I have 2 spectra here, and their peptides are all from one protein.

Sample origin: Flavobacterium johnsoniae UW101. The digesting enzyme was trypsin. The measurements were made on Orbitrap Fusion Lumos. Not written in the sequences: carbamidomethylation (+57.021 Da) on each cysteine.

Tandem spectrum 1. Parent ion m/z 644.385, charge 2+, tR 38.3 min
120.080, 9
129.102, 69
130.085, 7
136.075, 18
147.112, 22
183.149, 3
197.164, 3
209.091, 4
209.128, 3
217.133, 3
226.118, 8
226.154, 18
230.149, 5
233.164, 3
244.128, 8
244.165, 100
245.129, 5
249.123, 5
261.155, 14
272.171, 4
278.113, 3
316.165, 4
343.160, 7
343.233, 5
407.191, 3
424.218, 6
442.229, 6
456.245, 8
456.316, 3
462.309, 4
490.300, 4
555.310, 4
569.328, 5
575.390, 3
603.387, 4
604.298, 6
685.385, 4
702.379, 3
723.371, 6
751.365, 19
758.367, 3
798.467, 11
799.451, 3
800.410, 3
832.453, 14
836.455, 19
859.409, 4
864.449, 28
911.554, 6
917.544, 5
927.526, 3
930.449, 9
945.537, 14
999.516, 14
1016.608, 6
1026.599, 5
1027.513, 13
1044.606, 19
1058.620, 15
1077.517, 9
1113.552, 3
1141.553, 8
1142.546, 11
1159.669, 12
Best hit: KTFILNDLVPK
Confidence in the match: 99%
Annotation: 120.080 (immonium F) | 129.102 (y1-H2O) | 130.085 (y1-NH3) | 147.112 (y1) | 226.154 (y2-H2O) | 230.149 (b2) | 244.165 (y2) | 249.123 (internal TF) | 343.160 (internal LND) | 343.233 (y3) | 442.229 (internal NDLV) | 456.245 (internal ILND) | 456.316 (y4) | 462.309 (a4) | 490.300 (b4) | 575.390 (a5) | 603.387 (b5) | 685.385 (y6) | 798.467 (y7) | 832.453 (b7) | 911.554 (y8) | 917.544 (a8) | 927.526 (b8-H2O) | 945.537 (b8) | 1016.608 (a9) | 1026.599 (b9-H2O) | 1044.606 (b9) | 1058.620 (y9) | 1159.669 (y10)
Likely interfering peptide: RFNWFLYNK, charge 2, m/z 644.33; its peaks: 261.155 (y2) | 424.218 (y3) | 604.298 (b4) | 751.365 (b5) | 864.449 (b6) | 1027.513 (b7) | 1141.553 (b8)

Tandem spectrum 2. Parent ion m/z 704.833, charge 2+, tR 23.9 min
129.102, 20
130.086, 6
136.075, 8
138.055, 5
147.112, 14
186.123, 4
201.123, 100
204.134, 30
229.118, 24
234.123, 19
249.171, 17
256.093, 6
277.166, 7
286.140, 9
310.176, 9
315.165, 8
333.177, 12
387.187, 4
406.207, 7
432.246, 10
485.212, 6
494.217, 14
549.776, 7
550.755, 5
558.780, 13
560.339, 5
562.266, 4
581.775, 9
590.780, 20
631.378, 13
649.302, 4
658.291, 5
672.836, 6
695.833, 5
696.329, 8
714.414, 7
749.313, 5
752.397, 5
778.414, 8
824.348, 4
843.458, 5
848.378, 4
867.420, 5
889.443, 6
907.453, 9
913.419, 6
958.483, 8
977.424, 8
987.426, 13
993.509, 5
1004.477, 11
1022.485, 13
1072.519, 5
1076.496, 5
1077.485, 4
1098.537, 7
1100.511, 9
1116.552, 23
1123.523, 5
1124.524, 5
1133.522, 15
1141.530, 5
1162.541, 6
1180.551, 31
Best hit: DIGTDEM[Oxidation]AKVEGK
Confidence in the match: 99%
Annotation: 129.102 (y1-H2O) | 130.086 (y1-NH3) | 147.112 (y1) | 186.123 (y2-H2O) | 201.123 (a2) | 204.134 (y2) | 229.118 (b2) | 286.140 (b3) | 315.165 (y3-H2O) | 333.177 (y3) | 387.187 (b4) | 432.246 (y4) | 558.780 (y11-CH4SO++) | 560.339 (y5) | 562.266 (y10++) | 581.775 (y11-H2O++) | 590.780 (y11++) | 631.378 (y6) | 672.836 (parent-CH4SO++) | 695.833 (parent-H2O++) | 696.329 (parent-NH3++) | 714.414 (y7-CH4SO) | 778.414 (y7) | 843.458 (y8-CH4SO) | 889.443 (y8-H2O) | 907.453 (y8) | 958.483 (y9-CH4SO) | 977.424 (b9) | 1004.477 (y9-H2O) | 1022.485 (y9) | 1076.496 (b10) | 1116.552 (y11-CH4SO) | 1123.523 (y10) | 1124.524 (y10 13C) | 1141.530 (b11-CH4SO) | 1162.541 (y11-H2O) | 1180.551 (y11)

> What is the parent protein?
Exporter of the RND superfamily-like protein (Fjoh_0581, A5FME4).

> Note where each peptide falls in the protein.
KTFILNDLVPK (188-198), DIGTDEMAKVEGK (572-584).

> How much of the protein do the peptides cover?
3% (24 of 788 residues).